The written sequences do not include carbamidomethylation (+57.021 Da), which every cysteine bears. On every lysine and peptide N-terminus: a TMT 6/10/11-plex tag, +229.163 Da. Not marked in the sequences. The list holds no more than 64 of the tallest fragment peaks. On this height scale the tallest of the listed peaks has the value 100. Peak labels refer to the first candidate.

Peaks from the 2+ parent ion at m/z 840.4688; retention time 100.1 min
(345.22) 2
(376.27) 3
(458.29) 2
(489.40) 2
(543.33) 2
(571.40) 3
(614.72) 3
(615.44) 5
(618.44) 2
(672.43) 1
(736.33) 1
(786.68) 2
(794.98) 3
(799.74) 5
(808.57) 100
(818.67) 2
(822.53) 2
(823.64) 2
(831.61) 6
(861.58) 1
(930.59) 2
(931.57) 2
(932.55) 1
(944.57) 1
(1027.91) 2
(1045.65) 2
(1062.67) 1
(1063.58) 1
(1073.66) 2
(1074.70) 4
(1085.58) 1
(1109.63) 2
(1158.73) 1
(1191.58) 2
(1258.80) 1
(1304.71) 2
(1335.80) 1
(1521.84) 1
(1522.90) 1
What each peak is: 345.22 = b1, 376.27 = y1, 489.40 = y2, 571.40 = b3, 618.44 = y3, 831.61 = parent-H2O++, 1109.63 = y7, 1191.58 = b8, 1304.71 = b9
Top candidate: DLLTM(ox)NEELK
Conf.: good, 90%
Could also be: none found
Modifications: oxidation on M5 | Calculated monoisotopic mass: 1678.9217 Da | Error: +0.8 ppm | Share of listed intensity explained: 13% | Backbone bonds with an ion: 5 of 9 | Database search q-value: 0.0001 | Protein: Transcription initiation factor TFIID subunit 13 (TAF13, Q15543) | Position in protein: 102-111 | Taxon: Homo sapiens | Neutral mass: 1678.923 Da | Order not shown by the fragments: T4-E7

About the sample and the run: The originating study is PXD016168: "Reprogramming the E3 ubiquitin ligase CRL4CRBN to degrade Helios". The biological material was derived from Homo sapiens. The sample: run type: fraction series; strain: Jurkat; material: cells; health: T-cell acute lymphoblastic leukemia cell line; time: 4 hours; tmt channels: vehicle (DMSO) x3, ALV1 1 µM, ALV2 1 µM; fraction: 14. Proteins were cut into peptides with trypsin. Note that the data were acquired on Orbitrap Fusion Lumos with CID fragmentation. Low-resolution MS/MS; allow 0.5 m/z on fragment masses.